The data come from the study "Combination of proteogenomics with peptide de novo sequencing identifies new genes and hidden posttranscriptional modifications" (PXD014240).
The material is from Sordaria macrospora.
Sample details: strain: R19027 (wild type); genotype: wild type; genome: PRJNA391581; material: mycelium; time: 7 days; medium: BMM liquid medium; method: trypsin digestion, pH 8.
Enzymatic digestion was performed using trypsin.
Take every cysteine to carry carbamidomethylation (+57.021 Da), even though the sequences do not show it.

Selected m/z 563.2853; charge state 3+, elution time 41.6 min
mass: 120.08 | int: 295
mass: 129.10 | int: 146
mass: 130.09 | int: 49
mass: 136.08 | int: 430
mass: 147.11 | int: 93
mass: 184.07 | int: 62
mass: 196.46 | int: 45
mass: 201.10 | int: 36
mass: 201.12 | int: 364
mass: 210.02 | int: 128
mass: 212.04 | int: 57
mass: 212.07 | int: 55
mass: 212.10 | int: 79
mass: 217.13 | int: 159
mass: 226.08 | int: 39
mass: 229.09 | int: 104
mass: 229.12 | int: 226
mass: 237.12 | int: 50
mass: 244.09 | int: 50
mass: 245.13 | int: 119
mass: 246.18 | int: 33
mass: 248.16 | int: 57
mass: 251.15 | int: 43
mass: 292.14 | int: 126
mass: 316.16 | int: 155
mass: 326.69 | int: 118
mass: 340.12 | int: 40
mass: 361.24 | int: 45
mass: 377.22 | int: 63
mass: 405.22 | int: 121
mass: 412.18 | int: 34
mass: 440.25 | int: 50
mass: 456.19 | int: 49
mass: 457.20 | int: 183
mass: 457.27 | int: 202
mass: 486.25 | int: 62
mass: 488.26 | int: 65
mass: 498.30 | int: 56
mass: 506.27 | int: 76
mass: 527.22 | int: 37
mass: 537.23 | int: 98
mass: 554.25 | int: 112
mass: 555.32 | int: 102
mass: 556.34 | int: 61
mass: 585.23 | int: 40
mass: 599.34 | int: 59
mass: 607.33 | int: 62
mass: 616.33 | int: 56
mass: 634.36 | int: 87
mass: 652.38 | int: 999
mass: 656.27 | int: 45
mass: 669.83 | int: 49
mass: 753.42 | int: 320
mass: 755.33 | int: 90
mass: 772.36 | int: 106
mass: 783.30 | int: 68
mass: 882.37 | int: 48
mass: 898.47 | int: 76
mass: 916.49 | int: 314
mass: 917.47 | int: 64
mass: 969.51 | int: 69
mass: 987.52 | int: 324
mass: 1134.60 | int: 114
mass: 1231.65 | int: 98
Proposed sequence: VENNPFAYTPGHLTK
Confidence: 99%
Next best: none
Monoisotopic mass: 1686.8366 Da
Precursor error: -1.5 ppm
Backbone bonds with an ion: 12 of 14
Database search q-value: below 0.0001
From protein: Calcium-transporting ATPase (SMACR_08979, A0A8S8ZCD4)
Location: 36-50
Precursor neutral mass: 1686.834 Da
Fragment annotation: immonium F at 120.08; y(1)-H2O at 129.10; y(1)-NH3 at 130.09; immonium Y at 136.08; y(1) at 147.11; a(2) at 201.12; int(NP) at 212.10; int(PF-CO) at 217.13; int(EN-H2O) at 226.08; int(NN) at 229.09; b(2) at 229.12; int(EN) at 244.09; int(PF) at 245.13; y(2) at 248.16; int(HL) at 251.15; int(PGH) at 292.14; int(PFA) at 316.16; y(6)++ at 326.69; y(3) at 361.24; int(PGHL) at 405.22; b(4) at 457.20; y(4) at 498.30; int(PGHLT) at 506.27; b(5)-NH3 at 537.23; b(5) at 554.25; y(5) at 555.32; y(11)-H2O++ at 607.33; y(11)++ at 616.33; y(6)-H2O at 634.36; y(6) at 652.38; y(7) at 753.42; b(7)-NH3 at 755.33; b(7) at 772.36; y(8)-H2O at 898.47; y(8) at 916.49; y(9)-H2O at 969.51; y(9) at 987.52; y(10) at 1134.60; y(11) at 1231.65